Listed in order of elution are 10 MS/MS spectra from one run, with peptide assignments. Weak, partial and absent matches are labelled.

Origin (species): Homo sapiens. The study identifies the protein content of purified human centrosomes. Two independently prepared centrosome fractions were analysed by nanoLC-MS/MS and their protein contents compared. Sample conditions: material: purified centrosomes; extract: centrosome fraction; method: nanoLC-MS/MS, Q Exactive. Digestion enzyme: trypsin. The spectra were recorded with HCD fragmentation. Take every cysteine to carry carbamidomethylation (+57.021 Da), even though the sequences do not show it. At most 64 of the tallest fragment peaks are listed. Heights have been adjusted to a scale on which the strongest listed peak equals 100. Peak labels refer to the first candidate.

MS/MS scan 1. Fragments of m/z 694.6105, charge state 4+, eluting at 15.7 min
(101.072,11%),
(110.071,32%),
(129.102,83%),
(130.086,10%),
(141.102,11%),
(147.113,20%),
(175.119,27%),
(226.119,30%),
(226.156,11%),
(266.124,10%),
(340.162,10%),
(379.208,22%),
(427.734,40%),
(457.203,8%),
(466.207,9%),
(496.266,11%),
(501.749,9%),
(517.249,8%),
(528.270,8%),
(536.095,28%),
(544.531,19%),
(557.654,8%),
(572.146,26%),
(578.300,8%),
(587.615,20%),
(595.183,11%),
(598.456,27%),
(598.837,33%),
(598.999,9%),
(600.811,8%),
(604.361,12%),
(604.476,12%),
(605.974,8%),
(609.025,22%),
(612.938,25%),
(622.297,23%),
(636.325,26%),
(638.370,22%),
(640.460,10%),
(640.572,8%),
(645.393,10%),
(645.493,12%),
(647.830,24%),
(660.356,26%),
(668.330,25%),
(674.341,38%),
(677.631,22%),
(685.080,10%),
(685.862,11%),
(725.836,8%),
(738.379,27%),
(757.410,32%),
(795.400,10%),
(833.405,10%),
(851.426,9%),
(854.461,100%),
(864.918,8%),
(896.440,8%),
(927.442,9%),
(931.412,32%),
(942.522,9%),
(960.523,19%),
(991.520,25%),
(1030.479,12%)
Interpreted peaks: Q immonium at 101.072; H immonium at 110.071; y1 at 175.119; b2 at 226.156; internal PQN at 340.162; y7²⁺ at 379.208; y8²⁺ at 427.734; y9²⁺ at 496.266; b5 at 604.361; internal PATSQH at 622.297; y6 at 660.356; y19³⁺ at 668.330; y14²⁺ at 738.379; y7 at 757.410; y15²⁺ at 795.400; y8 at 854.461; b9-H2O at 942.522; b9 at 960.523; y9 at 991.520
Putative peptide: KPHQIPASTPQNPATSQHPPPPPGHR as its M+1 isotope - 0.85
Modifications: none | Matched intensity: 38% | Measured neutral mass: 2774.413 Da (M+1 peak)

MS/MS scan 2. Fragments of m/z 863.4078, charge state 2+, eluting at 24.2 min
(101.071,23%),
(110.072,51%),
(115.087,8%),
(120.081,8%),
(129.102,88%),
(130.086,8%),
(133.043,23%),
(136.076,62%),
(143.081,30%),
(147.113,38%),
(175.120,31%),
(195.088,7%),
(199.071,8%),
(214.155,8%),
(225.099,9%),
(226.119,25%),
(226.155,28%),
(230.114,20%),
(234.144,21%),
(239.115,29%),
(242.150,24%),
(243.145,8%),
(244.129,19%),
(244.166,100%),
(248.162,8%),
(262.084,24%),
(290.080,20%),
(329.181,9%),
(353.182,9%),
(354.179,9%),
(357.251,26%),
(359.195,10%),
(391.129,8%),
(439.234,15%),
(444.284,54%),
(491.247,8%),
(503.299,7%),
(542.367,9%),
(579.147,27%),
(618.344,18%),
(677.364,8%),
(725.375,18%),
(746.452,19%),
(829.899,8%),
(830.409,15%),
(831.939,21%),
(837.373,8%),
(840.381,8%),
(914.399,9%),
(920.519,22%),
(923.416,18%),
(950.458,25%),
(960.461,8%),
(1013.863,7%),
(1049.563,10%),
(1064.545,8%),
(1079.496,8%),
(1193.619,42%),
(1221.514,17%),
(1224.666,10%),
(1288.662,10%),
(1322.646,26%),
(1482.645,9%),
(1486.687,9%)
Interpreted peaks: a2 at 115.087; F immonium at 120.081; y1-H2O at 129.102; y1-NH3 at 130.086; C(cam) immonium at 133.043; b2 at 143.081; y1 at 147.113; b3-H2O at 226.119; y2-H2O at 226.155; b3 at 244.129; y2 at 244.166; y3 at 357.251; internal TCE at 391.129; y5 at 542.367; y7 at 746.452; y9 at 920.519; y10 at 1049.563; y12 at 1193.619; y13 at 1322.646; b15 at 1482.645
Putative peptide: AATCEGSESSGFGKLPK - 0.99
Modifications: only the fixed ones | Precursor mass error: -1.7 ppm | Matched intensity: 43% | Measured neutral mass: 1724.801 Da

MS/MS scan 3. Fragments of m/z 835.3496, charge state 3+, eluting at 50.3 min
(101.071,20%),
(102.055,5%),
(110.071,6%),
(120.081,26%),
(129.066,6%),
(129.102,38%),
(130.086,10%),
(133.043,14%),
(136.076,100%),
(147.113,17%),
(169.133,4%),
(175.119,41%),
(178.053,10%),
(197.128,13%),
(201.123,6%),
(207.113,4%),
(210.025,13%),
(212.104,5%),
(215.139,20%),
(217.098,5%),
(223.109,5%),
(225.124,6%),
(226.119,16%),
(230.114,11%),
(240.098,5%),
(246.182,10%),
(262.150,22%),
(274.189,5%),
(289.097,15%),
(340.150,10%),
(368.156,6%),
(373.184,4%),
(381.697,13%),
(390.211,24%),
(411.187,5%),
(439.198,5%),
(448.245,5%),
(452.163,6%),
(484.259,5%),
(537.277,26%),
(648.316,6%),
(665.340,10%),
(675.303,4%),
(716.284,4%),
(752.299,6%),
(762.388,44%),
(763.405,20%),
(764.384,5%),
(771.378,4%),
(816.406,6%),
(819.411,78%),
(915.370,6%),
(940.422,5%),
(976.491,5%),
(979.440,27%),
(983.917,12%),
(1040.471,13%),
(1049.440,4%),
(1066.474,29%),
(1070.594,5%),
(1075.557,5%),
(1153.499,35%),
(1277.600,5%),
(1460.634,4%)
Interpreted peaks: Q immonium at 101.071; F immonium at 120.081; C(cam) immonium at 133.043; Y immonium at 136.076; y1 at 175.119; a2 at 207.113; internal TQ-H2O at 212.104; b2-H2O at 217.098; internal PQ at 226.119; internal TQ at 230.114; y2 at 262.150; internal QC at 289.097; y3-NH3 at 373.184; y6²⁺ at 381.697; y3 at 390.211; internal CQY at 452.163; y4 at 537.277; y5-NH3 at 648.316; y5 at 665.340; b6 at 752.299; y6 at 762.388; y7 at 819.411; b7 at 915.370; y16²⁺ at 940.422; y8 at 979.440; y9-NH3 at 1049.440; y9 at 1066.474; y10 at 1153.499; y13 at 1460.634
Putative peptide: FSTQCQYQGSYSSCGPQFQSR as its M+1 isotope - 0.80; FSTQCQYQ[Deamidated]GSYSSCGPQFQSR - 0.10
Either deamidation, or the instrument picked a heavier isotope.
Measured neutral mass: 2503.027 Da (M+1 peak)

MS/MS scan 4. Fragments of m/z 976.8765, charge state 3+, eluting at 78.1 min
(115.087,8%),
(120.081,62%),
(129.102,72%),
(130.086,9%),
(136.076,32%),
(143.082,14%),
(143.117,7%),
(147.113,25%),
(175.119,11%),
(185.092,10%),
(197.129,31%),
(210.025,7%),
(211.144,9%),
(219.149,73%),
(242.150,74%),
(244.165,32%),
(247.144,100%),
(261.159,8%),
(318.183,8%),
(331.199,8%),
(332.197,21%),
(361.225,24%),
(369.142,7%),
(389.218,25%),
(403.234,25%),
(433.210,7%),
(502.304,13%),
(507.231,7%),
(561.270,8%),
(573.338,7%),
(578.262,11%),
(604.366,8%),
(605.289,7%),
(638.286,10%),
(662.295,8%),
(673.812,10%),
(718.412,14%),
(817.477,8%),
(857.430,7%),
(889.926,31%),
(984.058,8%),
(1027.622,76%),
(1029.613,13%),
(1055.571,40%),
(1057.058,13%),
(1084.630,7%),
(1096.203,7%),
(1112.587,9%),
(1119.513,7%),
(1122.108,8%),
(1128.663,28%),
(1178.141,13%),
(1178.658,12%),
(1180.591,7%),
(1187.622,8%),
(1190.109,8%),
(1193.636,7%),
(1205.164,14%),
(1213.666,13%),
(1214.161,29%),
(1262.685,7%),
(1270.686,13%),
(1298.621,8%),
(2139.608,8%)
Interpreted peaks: a2 at 115.087; F immonium at 120.081; y1-H2O at 129.102; y1-NH3 at 130.086; b2 at 143.082; y1 at 147.113; b3 at 242.150; internal AVF at 318.183; internal FLA at 332.197; a4 at 361.225; b4 at 389.218; b5 at 502.304; b6 at 573.338; y5 at 604.366; y6 at 718.412; y7 at 817.477; y17-NH3²⁺ at 984.058; y9 at 1027.622; y19-H2O²⁺ at 1112.587; y10 at 1128.663; y20²⁺ at 1178.141; y21-NH3²⁺ at 1205.164; y21²⁺ at 1213.666; y21²⁺ isotope at 1214.161; b23²⁺ at 1270.686
Putative peptide: AAVFLALEEQEKVENKTPLVNESLKK as its M+1 isotope - 0.90
Modifications: none | Matched intensity: 49% | Measured neutral mass: 2927.608 Da (M+1 peak)

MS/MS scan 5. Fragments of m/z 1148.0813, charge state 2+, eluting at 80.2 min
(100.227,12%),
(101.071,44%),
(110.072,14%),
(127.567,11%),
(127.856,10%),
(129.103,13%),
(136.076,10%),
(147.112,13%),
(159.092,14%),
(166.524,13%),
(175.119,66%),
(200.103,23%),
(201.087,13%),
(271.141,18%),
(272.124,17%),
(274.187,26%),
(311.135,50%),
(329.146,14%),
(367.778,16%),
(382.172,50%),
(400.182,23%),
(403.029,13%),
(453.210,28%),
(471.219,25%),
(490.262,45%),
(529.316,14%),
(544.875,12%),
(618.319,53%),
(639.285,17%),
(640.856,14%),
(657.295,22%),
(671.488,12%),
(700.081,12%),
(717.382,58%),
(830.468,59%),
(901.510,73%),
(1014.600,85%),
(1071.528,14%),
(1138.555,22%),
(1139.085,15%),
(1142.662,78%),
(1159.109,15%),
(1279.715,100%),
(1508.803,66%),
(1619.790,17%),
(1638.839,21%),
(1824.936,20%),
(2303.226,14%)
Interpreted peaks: Q immonium at 101.071; H immonium at 110.072; W immonium at 159.092; y1 at 175.119; internal AQ at 200.103; b2 at 201.087; internal AQA at 271.141; y2 at 274.187; b3-H2O at 311.135; b3 at 329.146; b4-H2O at 382.172; b4 at 400.182; b5-H2O at 453.210; b5 at 471.219; y4 at 490.262; y5 at 618.319; b6-H2O at 639.285; b6 at 657.295; y6 at 717.382; y7 at 830.468; y8 at 901.510; y9 at 1014.600; y10 at 1142.662; y11 at 1279.715; y13 at 1508.803
Putative peptide: EAQAAWETQHQLALVQSEVR as its M+1 isotope - 0.90
Modifications: none | Matched intensity: 76% | Measured neutral mass: 2294.148 Da (M+1 peak)

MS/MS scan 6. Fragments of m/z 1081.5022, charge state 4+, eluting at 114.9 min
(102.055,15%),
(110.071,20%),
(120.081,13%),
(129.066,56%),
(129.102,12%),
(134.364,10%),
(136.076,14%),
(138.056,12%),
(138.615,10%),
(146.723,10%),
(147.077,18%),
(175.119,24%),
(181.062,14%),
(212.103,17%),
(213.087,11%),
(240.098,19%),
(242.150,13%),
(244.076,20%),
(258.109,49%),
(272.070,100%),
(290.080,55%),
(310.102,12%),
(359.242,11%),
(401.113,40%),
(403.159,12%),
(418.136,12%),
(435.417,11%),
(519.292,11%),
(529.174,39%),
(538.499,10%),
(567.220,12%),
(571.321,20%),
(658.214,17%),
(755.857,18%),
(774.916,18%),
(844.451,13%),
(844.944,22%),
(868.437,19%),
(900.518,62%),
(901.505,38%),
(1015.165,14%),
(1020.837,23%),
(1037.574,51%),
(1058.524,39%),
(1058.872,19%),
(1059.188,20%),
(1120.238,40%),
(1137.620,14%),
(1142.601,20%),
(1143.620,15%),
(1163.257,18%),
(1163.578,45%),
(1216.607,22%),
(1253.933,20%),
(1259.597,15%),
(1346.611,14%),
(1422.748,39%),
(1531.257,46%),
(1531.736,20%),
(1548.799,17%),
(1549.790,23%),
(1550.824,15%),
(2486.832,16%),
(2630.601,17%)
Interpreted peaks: a1 at 102.055; H immonium at 110.071; y1 at 175.119; internal EAG-H2O at 240.098; internal AGL at 242.150; internal EAG at 258.109; b2-H2O at 272.070; b2 at 290.080; y3 at 359.242; b3-H2O at 401.113; internal CEQ at 418.136; y9²⁺ at 519.292; b4-H2O at 529.174; b5-H2O at 658.214; y15²⁺ at 844.451; y8 at 900.518; y28³⁺ at 1020.837; y9 at 1037.574; y29³⁺ at 1058.524; y13 at 1422.748; y14 at 1550.824
Putative peptide: ECEQECELAITDLESGREDEAGLHQSQAVHGLELEALR as its M+1 isotope - 0.45; ECEQECELAITDLESGREDEAGLHQSQ[Deamidated]AVHGLELEALR - 0.25; ECEQECELAITDLESGREDEAGLHQ[Deamidated]SQAVHGLELEALR - 0.20
Measured neutral mass: 4321.980 Da (M+1 peak)

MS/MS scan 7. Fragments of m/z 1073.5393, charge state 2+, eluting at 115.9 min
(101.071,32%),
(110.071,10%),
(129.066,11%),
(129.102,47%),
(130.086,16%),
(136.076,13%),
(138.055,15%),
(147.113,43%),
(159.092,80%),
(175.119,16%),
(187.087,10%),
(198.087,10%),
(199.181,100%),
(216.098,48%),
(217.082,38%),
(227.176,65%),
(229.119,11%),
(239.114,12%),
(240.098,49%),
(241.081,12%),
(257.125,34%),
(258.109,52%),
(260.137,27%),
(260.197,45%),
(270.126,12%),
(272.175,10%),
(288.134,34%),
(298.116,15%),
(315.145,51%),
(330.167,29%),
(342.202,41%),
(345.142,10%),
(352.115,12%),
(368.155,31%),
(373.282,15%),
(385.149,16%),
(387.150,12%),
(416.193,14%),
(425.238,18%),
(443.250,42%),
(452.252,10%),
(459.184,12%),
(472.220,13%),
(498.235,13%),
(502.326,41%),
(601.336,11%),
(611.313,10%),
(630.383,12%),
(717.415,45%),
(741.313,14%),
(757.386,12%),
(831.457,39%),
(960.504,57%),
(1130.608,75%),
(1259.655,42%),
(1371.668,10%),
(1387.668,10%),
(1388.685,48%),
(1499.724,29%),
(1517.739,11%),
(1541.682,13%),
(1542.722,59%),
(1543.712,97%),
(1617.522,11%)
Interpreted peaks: Q immonium at 101.071; y1-H2O at 129.102; y1-NH3 at 130.086; y1 at 147.113; W immonium at 159.092; internal SQ-H2O at 198.087; a2 at 199.181; internal SQ at 216.098; internal DT at 217.082; b2 at 227.176; internal LD at 229.119; internal QE-H2O at 240.098; internal QE at 258.109; internal TW-CO at 260.137; y2 at 260.197; internal TW-H2O at 270.126; internal TW at 288.134; internal WQ at 315.145; internal LDT at 330.167; b3 at 342.202; internal SQE at 345.142; y3 at 373.282; internal QEE at 387.150; internal TWQ at 416.193; b4-H2O at 425.238; b4 at 443.250; internal ENSQ at 459.184; y4 at 502.326; y5 at 630.383; y6 at 717.415; b6 at 757.386; y7 at 831.457; y8 at 960.504; y10 at 1130.608; y11 at 1259.655; y12-NH3 at 1371.668; y12 at 1388.685; y13-NH3 at 1499.724
Putative peptide: ILDTWQEEGIENSQEILK as its M+1 isotope - 0.90
Modifications: none | Matched intensity: 74% | Measured neutral mass: 2145.064 Da (M+1 peak)

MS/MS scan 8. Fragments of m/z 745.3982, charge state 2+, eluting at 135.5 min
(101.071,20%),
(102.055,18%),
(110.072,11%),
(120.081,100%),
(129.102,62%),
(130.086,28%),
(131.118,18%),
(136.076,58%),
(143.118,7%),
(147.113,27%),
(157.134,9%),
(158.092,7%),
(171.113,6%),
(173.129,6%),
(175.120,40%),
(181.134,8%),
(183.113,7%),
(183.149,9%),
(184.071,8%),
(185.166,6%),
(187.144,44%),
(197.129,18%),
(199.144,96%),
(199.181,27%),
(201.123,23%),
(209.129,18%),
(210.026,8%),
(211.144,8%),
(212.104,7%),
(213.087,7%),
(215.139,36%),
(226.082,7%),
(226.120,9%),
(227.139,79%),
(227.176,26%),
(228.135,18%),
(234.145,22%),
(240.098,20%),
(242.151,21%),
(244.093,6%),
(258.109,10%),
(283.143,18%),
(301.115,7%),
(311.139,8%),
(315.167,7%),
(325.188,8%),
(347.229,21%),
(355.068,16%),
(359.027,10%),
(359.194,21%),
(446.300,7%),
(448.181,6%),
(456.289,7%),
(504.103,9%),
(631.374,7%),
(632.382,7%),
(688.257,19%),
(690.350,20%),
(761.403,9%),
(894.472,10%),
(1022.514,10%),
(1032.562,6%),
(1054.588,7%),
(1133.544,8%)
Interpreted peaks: Q immonium at 101.071; E immonium at 102.055; F immonium at 120.081; y1-H2O at 129.102; y1-NH3 at 130.086; y1 at 147.113; a2 at 199.144; b2-H2O at 209.129; b2 at 227.139; y2 at 234.145; internal DNA at 301.115; y3 at 347.229; y4 at 446.300; internal FDNA at 448.181; y6 at 631.374; y9 at 1022.514; y10-NH3 at 1133.544
Putative peptide: [Acetyl]-ALLQEFDNAVLSK - 0.99
Modifications: acetylation on the N-terminus | Precursor mass error: -0.4 ppm | Matched intensity: 44% | Measured neutral mass: 1488.782 Da

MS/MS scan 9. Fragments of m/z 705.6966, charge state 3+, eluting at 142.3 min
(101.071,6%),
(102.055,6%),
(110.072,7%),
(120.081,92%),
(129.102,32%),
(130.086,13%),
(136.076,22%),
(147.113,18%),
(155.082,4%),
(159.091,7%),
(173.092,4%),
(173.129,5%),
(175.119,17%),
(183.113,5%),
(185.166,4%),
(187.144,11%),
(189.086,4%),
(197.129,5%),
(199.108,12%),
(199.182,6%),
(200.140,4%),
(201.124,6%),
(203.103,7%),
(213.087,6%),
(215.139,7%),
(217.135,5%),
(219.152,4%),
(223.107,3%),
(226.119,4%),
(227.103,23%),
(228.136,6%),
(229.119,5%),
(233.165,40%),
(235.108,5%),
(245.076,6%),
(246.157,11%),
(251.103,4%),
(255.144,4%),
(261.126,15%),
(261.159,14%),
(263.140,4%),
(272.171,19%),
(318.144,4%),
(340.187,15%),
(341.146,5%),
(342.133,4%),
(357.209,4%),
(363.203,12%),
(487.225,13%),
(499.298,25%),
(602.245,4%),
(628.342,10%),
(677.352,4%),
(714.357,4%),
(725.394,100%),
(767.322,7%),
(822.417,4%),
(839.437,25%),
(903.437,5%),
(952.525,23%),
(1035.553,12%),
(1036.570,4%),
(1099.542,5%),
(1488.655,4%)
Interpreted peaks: E immonium at 102.055; F immonium at 120.081; y1 at 175.119; internal TL-CO at 187.144; internal ST at 189.086; internal TL-H2O at 197.129; internal PE-CO at 199.108; internal LN-CO at 200.140; internal LD-CO at 201.124; internal DP at 213.087; internal TL at 215.139; internal PE at 227.103; internal LN at 228.136; internal LD at 229.119; a2 at 233.165; internal FS at 235.108; y2-NH3 at 255.144; internal LM[Oxidation] at 261.126; b2 at 261.159; y2 at 272.171; internal PEL at 340.187; internal NPE at 341.146; y6²⁺ at 363.203; internal PELM[Oxidation] at 487.225; y4 at 499.298; y5 at 628.342; b6 at 677.352; y6 at 725.394; y7-NH3 at 822.417; y7 at 839.437; b8 at 903.437; y8 at 952.525; y9-CH4SO at 1035.553; y9 at 1099.542
Putative peptide: LFSTLDPELM[Oxidation]LNPENLPR - 0.99
Modifications: oxidation on M10 | Precursor mass error: -1.8 ppm | Matched intensity: 72% | Measured neutral mass: 2114.068 Da

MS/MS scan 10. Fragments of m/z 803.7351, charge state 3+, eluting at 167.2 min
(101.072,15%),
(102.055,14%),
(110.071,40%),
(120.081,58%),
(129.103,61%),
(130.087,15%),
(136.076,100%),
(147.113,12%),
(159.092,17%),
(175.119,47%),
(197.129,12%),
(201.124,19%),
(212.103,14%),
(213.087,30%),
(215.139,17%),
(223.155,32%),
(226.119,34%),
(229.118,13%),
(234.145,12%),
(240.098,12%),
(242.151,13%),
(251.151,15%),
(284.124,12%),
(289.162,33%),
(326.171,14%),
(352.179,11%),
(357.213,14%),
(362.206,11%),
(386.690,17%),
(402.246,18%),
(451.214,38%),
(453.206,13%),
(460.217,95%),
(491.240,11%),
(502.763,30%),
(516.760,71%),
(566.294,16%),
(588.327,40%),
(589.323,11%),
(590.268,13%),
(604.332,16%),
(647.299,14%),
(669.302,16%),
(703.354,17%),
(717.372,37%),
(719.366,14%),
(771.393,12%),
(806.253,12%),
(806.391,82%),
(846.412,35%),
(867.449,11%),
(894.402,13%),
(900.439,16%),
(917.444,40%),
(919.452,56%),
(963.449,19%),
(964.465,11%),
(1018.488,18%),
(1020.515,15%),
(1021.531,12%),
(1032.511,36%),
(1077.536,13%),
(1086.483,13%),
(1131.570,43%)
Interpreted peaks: Q immonium at 101.072; E immonium at 102.055; H immonium at 110.071; y1-H2O at 129.103; y1-NH3 at 130.087; y1 at 147.113; a2 at 223.155; y2 at 234.145; b2 at 251.151; b6²⁺ at 352.179; y3 at 362.206; b7-H2O²⁺ at 386.690; b8-H2O²⁺ at 451.214; b4 at 453.206; b8²⁺ at 460.217; y4 at 491.240; b9²⁺ at 516.760; b10²⁺ at 566.294; b5 at 590.268; y5 at 604.332; b6 at 703.354; y6 at 719.366; y7 at 806.391; y9 at 1020.515; b9 at 1032.511; b10 at 1131.570
Putative peptide: HLSDHLSELVEQTLSDLEQSK as its M+1 isotope - 0.85
Modifications: none | Matched intensity: 45% | Measured neutral mass: 2408.183 Da (M+1 peak)